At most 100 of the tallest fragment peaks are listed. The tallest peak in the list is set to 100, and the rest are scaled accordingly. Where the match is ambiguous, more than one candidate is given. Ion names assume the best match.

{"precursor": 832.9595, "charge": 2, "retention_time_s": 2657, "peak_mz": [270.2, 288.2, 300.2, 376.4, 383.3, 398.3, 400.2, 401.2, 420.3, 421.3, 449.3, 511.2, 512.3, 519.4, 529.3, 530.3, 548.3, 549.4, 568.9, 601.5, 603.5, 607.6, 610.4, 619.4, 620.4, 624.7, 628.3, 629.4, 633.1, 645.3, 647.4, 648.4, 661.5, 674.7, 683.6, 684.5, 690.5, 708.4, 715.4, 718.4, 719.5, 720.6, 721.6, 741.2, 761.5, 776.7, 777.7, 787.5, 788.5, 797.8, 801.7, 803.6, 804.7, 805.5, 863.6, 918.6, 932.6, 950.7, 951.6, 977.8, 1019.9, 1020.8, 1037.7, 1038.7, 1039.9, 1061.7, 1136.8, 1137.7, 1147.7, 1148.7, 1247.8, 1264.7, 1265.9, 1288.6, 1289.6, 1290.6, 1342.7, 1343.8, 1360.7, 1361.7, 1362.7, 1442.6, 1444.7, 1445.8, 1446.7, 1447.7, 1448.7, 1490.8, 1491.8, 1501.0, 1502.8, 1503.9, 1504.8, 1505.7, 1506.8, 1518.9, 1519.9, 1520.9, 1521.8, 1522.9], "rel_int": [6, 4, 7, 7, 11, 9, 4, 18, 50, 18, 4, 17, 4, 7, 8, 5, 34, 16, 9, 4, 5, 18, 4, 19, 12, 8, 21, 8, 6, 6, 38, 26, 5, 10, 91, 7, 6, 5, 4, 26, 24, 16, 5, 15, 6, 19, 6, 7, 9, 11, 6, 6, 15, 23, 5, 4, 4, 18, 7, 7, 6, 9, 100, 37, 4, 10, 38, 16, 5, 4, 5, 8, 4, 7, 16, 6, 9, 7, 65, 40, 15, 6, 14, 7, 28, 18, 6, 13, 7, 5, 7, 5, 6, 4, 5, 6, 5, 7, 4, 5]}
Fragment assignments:
- 607.6: y2
- 950.7: y5
- 1037.7: y6
- 519.4: y6++
- 1136.8: y7
- 568.9: y7++
- 1264.7: y8
- 633.1: y8++
- 683.6: y9++
- 741.2: y10++
- 776.7: y11++
- 300.2: b3
- 401.2: b4
- 529.3: b5
- 628.3: b6
- 715.4: b7
- 1490.8: b11
- 803.6: y4-H2O
- 804.7: y4-NH3
- 932.6: y5-H2O
- 1247.8: y8-NH3
- 674.7: y9-H2O++
- 383.3: b4-H2O
- 511.2: b5-H2O
- 610.4: b6-H2O
- 629.4: b6 M+1
- 951.6: y5 M+1
- 1038.7: y6 M+1
- 1137.7: y7 M+1
- 1265.9: y8 M+1
- 1491.8: b11 M+1
Assignment: [+42.0106]-AADTQVSETLK[+304.2054]R, firm
Elemental formula: C63[13C]7H121N20[15N]O25; Monoisotopic mass: 1663.9048 Da; Precursor mass error: -0.2 ppm; Bond coverage: 9 of 11; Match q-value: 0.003; Neutral mass: 1663.904 Da

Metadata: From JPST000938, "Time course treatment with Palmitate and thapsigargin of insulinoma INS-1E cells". The sample was taken from Rattus rattus. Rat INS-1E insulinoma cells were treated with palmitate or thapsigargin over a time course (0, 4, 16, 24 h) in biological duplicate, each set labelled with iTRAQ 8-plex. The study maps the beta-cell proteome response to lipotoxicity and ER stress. Sample conditions: material: INS-1E insulinoma cells; strain: INS-1E. The peptides come from proteins digested with trypsin. The mass spectrometer used was LTQ Orbitrap Velos, with CID as the fragmentation method. Fragment m/z values are accurate only to about 0.5.